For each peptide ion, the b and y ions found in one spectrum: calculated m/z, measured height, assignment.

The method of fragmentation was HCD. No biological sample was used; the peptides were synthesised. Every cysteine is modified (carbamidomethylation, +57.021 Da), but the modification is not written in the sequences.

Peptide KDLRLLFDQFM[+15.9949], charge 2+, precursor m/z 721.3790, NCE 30
166.053	93 <y1>
244.129	10 <b2>
313.122	100 <y2>
357.213	3 <b3>
441.180	13 <y3>
443.779	3 <b7++>
501.293	28 <b8++>
513.314	12 <b4>
556.207	9 <y4>
565.322	46 <b9++>
626.398	8 <b5>
638.856	39 <b10++>
703.276	9 <y5>
739.482	34 <b6>
816.360	2 <y6>
886.551	35 <b7>
929.444	1 <y7>
1001.578	61 <b8>
1085.545	3 <y8>
1129.636	47 <b9>
1198.629	7 <y9>
1276.705	18 <b10>
1313.656	4 <y10>

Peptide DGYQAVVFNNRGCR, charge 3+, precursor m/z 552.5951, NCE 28
173.056	2 <b2>
175.119	1 <y1>
336.119	8 <b3>
388.683	2 <y6++>
462.217	12 <y7++>
464.178	3 <b4>
511.751	27 <y8++>
535.215	4 <b5>
561.285	46 <y9++>
596.804	100 <y10++>
660.833	69 <y11++>
742.365	5 <y12++>
776.358	4 <y6>

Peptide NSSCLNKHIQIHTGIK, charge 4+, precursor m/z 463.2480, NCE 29
147.113	49 <y1>
159.113	2 <y3++>
202.082	26 <b2>
260.197	6 <y2>
278.166	4 <y5++>
317.218	13 <y3>
349.542	9 <y9+++>
418.266	33 <y4>
455.279	19 <y8++>
467.949	16 <y12+++>
521.293	47 <y13+++>
523.809	21 <y9++>
550.303	100 <y14+++>
555.325	18 <y5>
579.314	98 <y15+++>
587.856	6 <y10++>
644.878	23 <y11++>
668.409	26 <y6>
701.420	36 <y12++>
781.435	23 <y13++>
796.468	26 <y7>
909.552	10 <y8>
1046.611	4 <y9>

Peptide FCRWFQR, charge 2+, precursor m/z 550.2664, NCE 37
175.119	100 <y1>
303.178	20 <y2>
308.106	20 <b2>
396.717	13 <y5++>
399.181	2 <b5++>
450.246	35 <y3>
463.211	2 <b6++>
464.207	39 <b3>
476.732	11 <y6++>
636.325	78 <y4>
650.287	20 <b4>
797.355	28 <b5>
925.414	20 <b6>